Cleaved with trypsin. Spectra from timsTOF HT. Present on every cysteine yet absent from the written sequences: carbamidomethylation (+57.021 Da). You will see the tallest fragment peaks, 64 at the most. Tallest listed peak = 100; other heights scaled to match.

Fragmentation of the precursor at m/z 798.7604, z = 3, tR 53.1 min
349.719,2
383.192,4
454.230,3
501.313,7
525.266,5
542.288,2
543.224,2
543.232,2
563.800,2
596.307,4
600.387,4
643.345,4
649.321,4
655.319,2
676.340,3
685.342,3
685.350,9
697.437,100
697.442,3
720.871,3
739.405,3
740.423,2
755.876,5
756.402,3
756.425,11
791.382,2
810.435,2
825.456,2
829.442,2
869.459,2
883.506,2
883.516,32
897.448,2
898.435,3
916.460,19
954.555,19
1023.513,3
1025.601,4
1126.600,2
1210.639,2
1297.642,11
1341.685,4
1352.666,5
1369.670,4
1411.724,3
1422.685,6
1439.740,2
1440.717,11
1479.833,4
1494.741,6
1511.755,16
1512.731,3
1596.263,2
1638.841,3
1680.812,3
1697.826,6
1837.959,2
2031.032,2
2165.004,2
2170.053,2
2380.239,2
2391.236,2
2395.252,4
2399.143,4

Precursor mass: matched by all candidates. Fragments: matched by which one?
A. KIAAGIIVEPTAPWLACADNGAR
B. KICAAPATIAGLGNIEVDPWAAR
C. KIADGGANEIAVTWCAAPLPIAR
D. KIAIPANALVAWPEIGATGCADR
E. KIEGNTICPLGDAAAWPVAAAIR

It's E: KIEGNTICPLGDAAAWPVAAAIR. b and y ions matched: 0 for A, 0 for B, 1 for C, 0 for D and 19 for E.

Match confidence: high, 99%
Annotation: y5+ at 501.313, y6+ at 600.387, y7+ at 697.437, y8+ at 883.516, y9+ at 954.555, y10+ at 1025.601, y16+ at 1638.841, b5+ at 542.288, b6+ at 643.345, b7+ at 756.425, b8+ at 916.460, b10+ at 1126.600, b10++ at 563.800, b13+ at 1369.670, b13++ at 685.342, b14+ at 1440.717, b14++ at 720.871, b15+ at 1511.755, b16+ at 1697.826, b5-NH3+ at 525.266, b7-NH3+ at 739.405, b8-H2O+ at 898.435, b13-NH3+ at 1352.666, b13-H2O++ at 676.340, b14-H2O+ at 1422.685, b15-NH3+ at 1494.741, b16-NH3+ at 1680.812, a13+ at 1341.685, int(PLGD) at 383.192, int(PLGDA) at 454.230